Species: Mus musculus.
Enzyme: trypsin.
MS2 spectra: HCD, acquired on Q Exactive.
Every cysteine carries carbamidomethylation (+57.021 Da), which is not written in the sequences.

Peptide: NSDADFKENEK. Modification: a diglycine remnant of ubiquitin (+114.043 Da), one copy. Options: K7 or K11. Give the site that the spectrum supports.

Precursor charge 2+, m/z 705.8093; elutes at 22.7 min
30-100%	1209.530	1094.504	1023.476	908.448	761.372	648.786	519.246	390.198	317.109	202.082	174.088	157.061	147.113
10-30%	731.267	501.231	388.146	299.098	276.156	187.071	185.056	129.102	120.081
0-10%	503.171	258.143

Position of the modification: K7. Written out: NSDADFK[+114.0429]ENEK. Modification at K7 explains y1 at 147.113, y2 at 276.156 and y4 at 519.246; modification at K11 does not.

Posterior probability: 0.99
Matched peaks:
m/z 147.11: y1
m/z 276.16: y2
m/z 390.20: y3
m/z 519.25: y4
m/z 761.37: y5
m/z 908.45: y6
m/z 1023.48: y7
m/z 1094.50: y8
m/z 1209.53: y9
m/z 648.79: y10(2+)
m/z 202.08: b2
m/z 317.11: b3
m/z 388.15: b4
m/z 503.17: b5
m/z 129.10: y1-H2O
m/z 258.14: y2-H2O
m/z 501.23: y4-H2O
m/z 185.06: b2-NH3
m/z 299.10: b3-H2O
m/z 174.09: a2
m/z 187.07: int DA
m/z 120.08: Imm-F